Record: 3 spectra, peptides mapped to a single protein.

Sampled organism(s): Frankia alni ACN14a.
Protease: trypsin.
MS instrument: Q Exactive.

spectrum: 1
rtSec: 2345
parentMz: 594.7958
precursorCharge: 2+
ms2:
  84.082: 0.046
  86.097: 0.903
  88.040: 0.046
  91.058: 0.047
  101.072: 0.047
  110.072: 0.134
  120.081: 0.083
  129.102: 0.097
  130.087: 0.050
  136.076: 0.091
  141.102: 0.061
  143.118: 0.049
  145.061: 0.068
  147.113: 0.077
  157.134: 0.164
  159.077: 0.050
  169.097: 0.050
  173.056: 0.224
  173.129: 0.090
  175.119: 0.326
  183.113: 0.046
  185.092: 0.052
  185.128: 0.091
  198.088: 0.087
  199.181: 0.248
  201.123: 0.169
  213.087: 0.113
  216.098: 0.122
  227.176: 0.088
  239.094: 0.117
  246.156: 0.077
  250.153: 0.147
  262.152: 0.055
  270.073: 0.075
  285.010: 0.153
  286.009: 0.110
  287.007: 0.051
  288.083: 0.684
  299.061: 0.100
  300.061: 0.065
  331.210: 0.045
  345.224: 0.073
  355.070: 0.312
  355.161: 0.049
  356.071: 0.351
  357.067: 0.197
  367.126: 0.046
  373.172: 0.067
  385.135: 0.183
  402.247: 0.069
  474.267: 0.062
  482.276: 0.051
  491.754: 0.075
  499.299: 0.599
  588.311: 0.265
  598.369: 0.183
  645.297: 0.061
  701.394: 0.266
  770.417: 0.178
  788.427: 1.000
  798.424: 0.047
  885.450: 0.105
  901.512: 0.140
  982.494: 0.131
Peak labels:
175.119 → y1 +R
246.156 → y2 +A
345.224 → y3 +V
474.267 → y4 +E
588.311 → y5 +N
701.394 → y6 +L
788.427 → y7 +S
901.512 → y8 +I
173.056 → b2 +DG
288.083 → b3 +D
770.417 → y7-H2O
270.073 → b3-H2O
88.040 → a1
145.061 → a2
173.129 → int. IS-CO
183.113 → int. IS-H2O
201.123 → int. IS
373.172 → int. GDIS
86.097 → imm(L/I)
ID: DGDISLNEVAR
Probability: 99%

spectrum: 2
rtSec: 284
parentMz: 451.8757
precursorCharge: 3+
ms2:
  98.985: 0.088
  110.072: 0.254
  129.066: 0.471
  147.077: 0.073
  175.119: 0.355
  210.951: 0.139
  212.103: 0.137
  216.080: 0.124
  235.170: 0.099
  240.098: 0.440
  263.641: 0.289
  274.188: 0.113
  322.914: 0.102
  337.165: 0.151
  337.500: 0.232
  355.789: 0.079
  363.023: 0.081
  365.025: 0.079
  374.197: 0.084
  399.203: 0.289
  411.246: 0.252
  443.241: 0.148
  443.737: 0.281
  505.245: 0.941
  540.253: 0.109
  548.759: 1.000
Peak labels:
175.119 → y1 +R
274.188 → y2 +V
411.246 → y3 +H
263.641 → y4++ +D
399.203 → y6++ +RD
505.245 → y8++ +PD
337.165 → y8+++
548.759 → y9++ +S
540.253 → y9-NH3++
240.098 → b2-H2O
110.072 → imm(H)
ID: EQSPDRDDHVR
Probability: 99%

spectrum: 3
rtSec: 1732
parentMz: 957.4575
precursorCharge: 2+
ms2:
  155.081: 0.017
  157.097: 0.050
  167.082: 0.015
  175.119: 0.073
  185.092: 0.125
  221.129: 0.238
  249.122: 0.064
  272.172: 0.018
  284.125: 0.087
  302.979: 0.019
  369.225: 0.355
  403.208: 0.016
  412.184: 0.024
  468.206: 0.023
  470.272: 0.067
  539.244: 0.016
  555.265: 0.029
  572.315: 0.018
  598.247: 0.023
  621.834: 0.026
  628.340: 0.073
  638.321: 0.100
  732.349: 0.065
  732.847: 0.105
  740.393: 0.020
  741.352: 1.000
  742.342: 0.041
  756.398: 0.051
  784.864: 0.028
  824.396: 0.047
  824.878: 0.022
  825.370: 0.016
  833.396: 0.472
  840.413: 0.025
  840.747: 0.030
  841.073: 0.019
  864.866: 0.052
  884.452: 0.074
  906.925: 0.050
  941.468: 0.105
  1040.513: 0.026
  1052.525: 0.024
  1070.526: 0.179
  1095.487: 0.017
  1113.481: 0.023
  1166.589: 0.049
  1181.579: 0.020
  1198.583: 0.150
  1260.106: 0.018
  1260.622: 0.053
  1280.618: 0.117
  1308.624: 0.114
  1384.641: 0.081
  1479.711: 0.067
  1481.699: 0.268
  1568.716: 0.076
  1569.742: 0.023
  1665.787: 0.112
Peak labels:
175.119 → y1 +R
272.172 → y2 +P
369.225 → y3 +P
470.272 → y4 +T
628.340 → y6 +GT
756.398 → y7 +Q
884.452 → y8 +Q
1070.526 → y10 +GE
1198.583 → y11 +Q
1384.641 → y13 +GE
1481.699 → y14 +P
741.352 → y14++
1568.716 → y15 +S
784.864 → y15++
1665.787 → y16 +P
833.396 → y16++
906.925 → y17++ +F
249.122 → b2 +TF
1052.525 → y10-H2O
732.349 → y14-H2O++
732.847 → y14-NH3++
824.396 → y16-H2O++
824.878 → y16-NH3++
221.129 → a2
155.081 → int. PG
157.097 → int. PS-CO
167.082 → int. PS-H2O
185.092 → int. PS
284.125 → int. PGE
412.184 → int. PGEQ
468.206 → int. PSPGE
598.247 → int. PGEQGE
ID: TFPSPGEQGEQQGTTPPR
Probability: 99%

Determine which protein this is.
TetR-family transcriptional regulator (FRAAL0235, Q0RU31).

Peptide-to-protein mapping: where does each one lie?
DGDISLNEVAR (35-45), EQSPDRDDHVR (170-180), TFPSPGEQGEQQGTTPPR (192-209).

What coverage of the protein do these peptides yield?
Coverage 19% (40/214 residues).